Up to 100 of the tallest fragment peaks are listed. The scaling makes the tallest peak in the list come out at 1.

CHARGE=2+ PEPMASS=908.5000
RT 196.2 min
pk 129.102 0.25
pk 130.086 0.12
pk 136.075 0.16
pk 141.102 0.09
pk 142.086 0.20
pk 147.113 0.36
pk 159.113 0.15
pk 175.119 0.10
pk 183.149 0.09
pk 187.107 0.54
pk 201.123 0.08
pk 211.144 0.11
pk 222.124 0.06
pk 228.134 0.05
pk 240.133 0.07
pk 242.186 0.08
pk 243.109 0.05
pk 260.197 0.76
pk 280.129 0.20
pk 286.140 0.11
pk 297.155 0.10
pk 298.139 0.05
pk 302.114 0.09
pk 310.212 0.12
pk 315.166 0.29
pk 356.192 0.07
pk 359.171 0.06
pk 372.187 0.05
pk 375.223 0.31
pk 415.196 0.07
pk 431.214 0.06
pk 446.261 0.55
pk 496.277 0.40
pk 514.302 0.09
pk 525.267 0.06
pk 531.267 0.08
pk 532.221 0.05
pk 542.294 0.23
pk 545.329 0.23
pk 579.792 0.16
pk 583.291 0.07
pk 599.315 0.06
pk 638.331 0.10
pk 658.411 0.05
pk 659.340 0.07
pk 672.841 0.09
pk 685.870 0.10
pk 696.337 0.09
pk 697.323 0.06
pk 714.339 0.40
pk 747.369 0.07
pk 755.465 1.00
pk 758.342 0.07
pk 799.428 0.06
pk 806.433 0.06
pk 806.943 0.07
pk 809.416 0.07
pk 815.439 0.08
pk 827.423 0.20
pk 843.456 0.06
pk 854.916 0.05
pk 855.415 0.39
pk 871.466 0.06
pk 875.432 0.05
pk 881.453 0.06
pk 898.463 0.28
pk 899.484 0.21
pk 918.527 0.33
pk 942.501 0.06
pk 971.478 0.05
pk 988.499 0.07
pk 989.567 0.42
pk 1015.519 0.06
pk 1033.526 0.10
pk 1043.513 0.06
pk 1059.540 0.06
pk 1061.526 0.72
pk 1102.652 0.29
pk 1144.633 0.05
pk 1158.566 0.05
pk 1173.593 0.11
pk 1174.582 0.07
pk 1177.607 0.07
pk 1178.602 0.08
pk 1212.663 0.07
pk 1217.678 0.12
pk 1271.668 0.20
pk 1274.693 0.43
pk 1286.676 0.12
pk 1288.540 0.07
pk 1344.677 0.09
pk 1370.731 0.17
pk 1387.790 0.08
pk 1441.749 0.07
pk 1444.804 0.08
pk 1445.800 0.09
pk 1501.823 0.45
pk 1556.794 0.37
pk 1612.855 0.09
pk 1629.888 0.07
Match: KE[Carbamidomethyl]GGLGDLAYPLVADLK
Confidence in the match: speculative, 35%
Alternatives: [Carbamidomethyl]-KEGGLGDLAYPLVADLK, speculative, 20%; K[Carbamidomethyl]EGGLGDLAYPLVADLK, speculative, 15%
Peak annotations for the leading candidate: 147.113 -> y(1), 260.197 -> y(2), 375.223 -> y(3), 446.261 -> y(4), 545.329 -> y(5), 658.411 -> y(6), 755.465 -> y(7), 918.527 -> y(8), 989.567 -> y(9), 1102.652 -> y(10), 1217.678 -> y(11), 1274.693 -> y(12), 1387.790 -> y(13), 1444.804 -> y(14), 1501.823 -> y(15), 315.166 -> b(2), 372.187 -> b(3), 542.294 -> b(5), 599.315 -> b(6), 714.339 -> b(7), 827.423 -> b(8), 898.463 -> b(9), 1061.526 -> b(10), 531.267 -> b(10)++, 579.792 -> b(11)++, 1271.668 -> b(12), 1370.731 -> b(13), 685.870 -> b(13)++, 1556.794 -> b(15), 129.102 -> y(1)-H2O, 130.086 -> y(1)-NH3, 242.186 -> y(2)-H2O, 297.155 -> b(2)-H2O, 298.139 -> b(2)-NH3, 525.267 -> b(5)-NH3, 696.337 -> b(7)-H2O, 809.416 -> b(8)-H2O, 1043.513 -> b(10)-H2O, 514.302 -> a(5), 799.428 -> a(8), 1033.526 -> a(10), 899.484 -> prec-H2O++, 183.149 -> internal PL-CO, 211.144 -> internal PL, 228.134 -> internal GGL, 286.140 -> internal LGD, 310.212 -> internal PLV, 496.277 -> internal PLVAD, 136.075 -> imm Y, 1445.800 -> y(14) isotope

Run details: Sample conditions: organism: Synechococcus; treatment: cyanophage infection. Enzymatic digestion was performed using trypsin. The fragmentation method was HCD, and the measurements were made on Q Exactive.